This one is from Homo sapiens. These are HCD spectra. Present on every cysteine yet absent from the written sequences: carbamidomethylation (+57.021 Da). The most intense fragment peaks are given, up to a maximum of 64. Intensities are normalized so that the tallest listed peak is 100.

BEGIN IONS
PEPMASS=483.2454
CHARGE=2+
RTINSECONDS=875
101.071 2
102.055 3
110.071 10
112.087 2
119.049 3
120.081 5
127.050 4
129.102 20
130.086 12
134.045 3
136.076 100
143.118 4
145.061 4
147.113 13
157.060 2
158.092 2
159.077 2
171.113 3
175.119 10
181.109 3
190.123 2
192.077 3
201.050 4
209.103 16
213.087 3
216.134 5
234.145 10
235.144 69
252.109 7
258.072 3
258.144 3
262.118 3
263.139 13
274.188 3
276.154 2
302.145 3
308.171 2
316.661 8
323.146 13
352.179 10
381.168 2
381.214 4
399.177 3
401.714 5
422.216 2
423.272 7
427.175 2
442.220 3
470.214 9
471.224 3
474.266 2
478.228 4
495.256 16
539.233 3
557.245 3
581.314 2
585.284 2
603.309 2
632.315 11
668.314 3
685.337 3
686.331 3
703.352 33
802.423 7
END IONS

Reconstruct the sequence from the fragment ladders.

Precursor: m/z 483.2454; charge: 2+; neutral mass: 964.476 Da.

Stepping through the y ions from the C-terminus, beginning from water plus a proton (19.018):
y1 147.113: +128.095 = K
y2 234.145: +87.032 = S
y3 381.214: +147.069 = F
y4 495.256: +114.042 = N
y5 632.315: +137.059 = H
y6 703.352: +71.037 = A
y7 802.423: +99.071 = V
Going from the last y ion to the whole peptide (MH+): 163.06 = Y

Starting from a proton (1.007), the b series reads from the N-terminus:
b2 263.139: +262.132 = a gap that could be V + Y
b? 585.284: +322.145 = an open gap
Last b ion to whole peptide (MH+, less water): 362.19 = an open gap

Peptide: YVAHNFSK | calculated mass: 964.477 Da.

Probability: 0.99
Interpreted peaks:
110.07  imm H
120.08  imm F
129.10  y1-H2O
130.09  y1-NH3
136.08  imm Y
143.12  VA-CO internal
147.11  y1
171.11  VA internal
181.11  AH-CO internal
209.10  AH internal
216.13  y2-H2O
234.15  y2
235.14  a2
252.11  HN internal
262.12  NF internal
263.14  b2
308.17  VAH internal
316.66  y5^2
323.15  AHN internal
352.18  y6^2
381.21  y3
399.18  HNF internal
401.71  y7^2
422.22  VAHN internal
470.21  AHNF internal
478.23  y4-NH3
495.26  y4
585.28  b5
632.32  y5
685.34  y6-H2O
686.33  y6-NH3
703.35  y6
802.42  y7